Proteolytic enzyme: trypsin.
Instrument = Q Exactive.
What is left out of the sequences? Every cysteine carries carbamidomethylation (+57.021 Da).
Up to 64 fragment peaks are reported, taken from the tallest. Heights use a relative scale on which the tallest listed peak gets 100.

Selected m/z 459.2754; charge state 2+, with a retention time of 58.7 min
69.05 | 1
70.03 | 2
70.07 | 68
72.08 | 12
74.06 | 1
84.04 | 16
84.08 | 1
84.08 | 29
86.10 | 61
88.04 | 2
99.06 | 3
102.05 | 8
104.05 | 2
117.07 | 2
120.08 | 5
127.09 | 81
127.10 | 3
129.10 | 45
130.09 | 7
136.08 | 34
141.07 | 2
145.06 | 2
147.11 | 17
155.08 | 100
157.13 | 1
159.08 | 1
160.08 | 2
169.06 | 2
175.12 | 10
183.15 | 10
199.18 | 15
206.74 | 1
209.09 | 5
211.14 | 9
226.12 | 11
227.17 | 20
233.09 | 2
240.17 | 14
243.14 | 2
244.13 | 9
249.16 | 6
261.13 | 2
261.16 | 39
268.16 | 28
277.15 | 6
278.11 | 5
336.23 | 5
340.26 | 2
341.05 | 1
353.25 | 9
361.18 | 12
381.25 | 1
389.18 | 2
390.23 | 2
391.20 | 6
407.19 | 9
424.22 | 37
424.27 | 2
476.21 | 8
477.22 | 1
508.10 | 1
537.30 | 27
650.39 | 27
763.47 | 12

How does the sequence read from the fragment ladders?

The 2+ precursor at m/z 459.2754 corresponds to a neutral mass of 916.536 Da.

y series, C-terminal end first, starting from the mass of water plus a proton (19.018):
y1 147.11: +128.09 = K
y2 261.16: +114.05 = N
y3 424.22: +163.06 = Y
y4 537.30: +113.08 = L/I
y5 650.39: +113.09 = L/I
y6 763.47: +113.08 = L/I
The last y ion falls 154.07 short of MH+, which corresponds to a gap (could be G + P, in either order)

Start at 1.007 (a proton) and follow the b series from the N-terminus:
b2 155.08: +154.07 = a gap (could be G + P, in either order)
b3 268.16: +113.08 = L/I
b4 381.25: +113.09 = L/I

That gives <154.07>LLLYNK; these steps do not settle the rest. Leu and Ile weigh the same, so both are written L.

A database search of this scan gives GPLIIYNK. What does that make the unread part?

154.07: GP, 154.074 by calculation
Whole peptide: calculated 916.538 Da, measured 916.536.

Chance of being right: 0.99
Peaks accounted for: y1+ = 147.11; y2+ = 261.16; y3+ = 424.22; y4+ = 537.30; y5+ = 650.39; y6+ = 763.47; b2+ = 155.08; b3+ = 268.16; b4+ = 381.25; y1-H2O+ = 129.10; y1-NH3+ = 130.09; y2-H2O+ = 243.14; y2-NH3+ = 244.13; y3-NH3+ = 407.19; a2+ = 127.09; a3+ = 240.17; a4+ = 353.25; int. PL-CO = 183.15; int. LI-CO = 199.18; int. PL = 211.14; int. LI = 227.17; int. IY-CO = 249.16; int. IY = 277.15; int. YN = 278.11; int. LII = 340.26; int. IYN = 391.20; immonium P = 70.07; immonium K-NH3 = 84.08; immonium L/I = 86.10; immonium Y = 136.08